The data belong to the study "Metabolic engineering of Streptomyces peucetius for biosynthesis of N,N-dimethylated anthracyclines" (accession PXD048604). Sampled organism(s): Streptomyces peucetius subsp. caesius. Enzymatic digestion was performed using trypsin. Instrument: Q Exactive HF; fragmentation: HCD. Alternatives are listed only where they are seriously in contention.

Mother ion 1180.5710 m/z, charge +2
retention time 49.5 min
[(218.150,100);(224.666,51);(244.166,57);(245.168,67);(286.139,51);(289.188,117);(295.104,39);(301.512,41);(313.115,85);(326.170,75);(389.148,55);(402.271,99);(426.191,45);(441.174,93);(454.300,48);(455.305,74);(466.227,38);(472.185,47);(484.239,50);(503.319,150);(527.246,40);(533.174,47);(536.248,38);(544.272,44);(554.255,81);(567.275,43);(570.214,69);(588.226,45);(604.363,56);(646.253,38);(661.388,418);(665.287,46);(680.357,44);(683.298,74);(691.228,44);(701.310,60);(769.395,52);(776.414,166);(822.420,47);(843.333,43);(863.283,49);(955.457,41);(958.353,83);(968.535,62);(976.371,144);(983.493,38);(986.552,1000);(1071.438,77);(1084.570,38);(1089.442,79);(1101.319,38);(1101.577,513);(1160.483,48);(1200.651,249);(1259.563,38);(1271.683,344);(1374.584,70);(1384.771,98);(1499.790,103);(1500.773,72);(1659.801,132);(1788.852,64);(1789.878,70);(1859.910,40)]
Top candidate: IGDGTGAEC(cam)DIAVDPIDGTTLAAK (99%)
Modified residues: carbamidomethylation on C9
Theoretical neutral mass: 2359.1213 Da
Error: +2.6 ppm
Intensity explained: 75%
Cleavages seen: 17 of 23
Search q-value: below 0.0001
Order taken from the database: I1-D3, G4-G6, P15-I16, A23-K24
Peak identities: 986.552: y10 | 1101.577: y11 | 661.388: y7 | 1271.683: y13 | 1200.651: y12 | 776.414: y8 | 503.319: y5 | 976.371: b10 | 1659.801: y16 | 289.188: y3 | 1499.790: y15 | 218.150: y2 | 402.271: y4 | 1384.771: y14 | 958.353: b10-H2O | 554.255: b7-H2O | 1089.442: b11 | 1071.438: b11-H2O | 326.170: int(DPI) | 683.298: b8-H2O | 1374.584: b14 | 1788.852: y17 | 968.535: y10-H2O | 701.310: b8 | 604.363: y6 | 389.148: int(C(cam)DI) | 286.139: b3 | 484.239: int(PIDGT) | 1160.483: b12 | 426.191: b5-H2O | 843.333: b9-H2O | 1859.910: y18 | 1259.563: b13